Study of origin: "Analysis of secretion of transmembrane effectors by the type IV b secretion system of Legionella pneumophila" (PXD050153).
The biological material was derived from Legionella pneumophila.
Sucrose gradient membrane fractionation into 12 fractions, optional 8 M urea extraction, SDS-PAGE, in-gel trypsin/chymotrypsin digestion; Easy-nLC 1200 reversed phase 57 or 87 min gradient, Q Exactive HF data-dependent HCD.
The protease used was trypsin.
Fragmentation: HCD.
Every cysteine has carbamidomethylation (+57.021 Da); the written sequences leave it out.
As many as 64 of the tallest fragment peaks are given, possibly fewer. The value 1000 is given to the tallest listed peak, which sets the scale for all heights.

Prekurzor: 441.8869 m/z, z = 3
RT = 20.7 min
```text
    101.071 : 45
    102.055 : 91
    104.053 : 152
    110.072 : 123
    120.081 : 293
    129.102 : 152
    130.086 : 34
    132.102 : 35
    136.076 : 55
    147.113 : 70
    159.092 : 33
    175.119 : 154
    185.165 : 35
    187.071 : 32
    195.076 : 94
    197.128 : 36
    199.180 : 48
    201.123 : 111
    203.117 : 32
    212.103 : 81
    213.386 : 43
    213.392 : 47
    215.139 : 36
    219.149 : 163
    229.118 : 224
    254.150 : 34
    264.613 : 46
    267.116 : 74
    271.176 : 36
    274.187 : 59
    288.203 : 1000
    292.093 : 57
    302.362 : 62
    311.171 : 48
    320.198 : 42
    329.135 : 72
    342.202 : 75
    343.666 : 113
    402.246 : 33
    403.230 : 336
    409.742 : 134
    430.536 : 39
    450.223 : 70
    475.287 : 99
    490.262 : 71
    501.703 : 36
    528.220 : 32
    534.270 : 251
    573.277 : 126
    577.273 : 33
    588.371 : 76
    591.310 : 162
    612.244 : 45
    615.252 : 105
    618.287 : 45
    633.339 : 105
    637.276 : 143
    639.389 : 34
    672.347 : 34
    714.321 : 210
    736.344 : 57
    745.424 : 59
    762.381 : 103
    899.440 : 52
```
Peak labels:
m/z 175.119: y1
m/z 288.203: y2
m/z 403.230: y3
m/z 534.270: y4
m/z 633.339: y5
m/z 762.381: y6
m/z 899.440: y7
m/z 450.223: y7++
m/z 212.103: b2
m/z 271.176: y2-NH3
m/z 195.076: b2-NH3
m/z 311.171: int. PNV
m/z 577.273: int. PNVHE
m/z 102.055: immonium E
m/z 104.053: immonium M
m/z 110.072: immonium H
Best hit: NPNVHEVMDIR, probability 99%
Modifications: none | Mass error: -0.9 ppm | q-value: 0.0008 | Measured neutral mass: 1322.639 Da | Order not fixed by the main ion series: N1-P2, N3-V4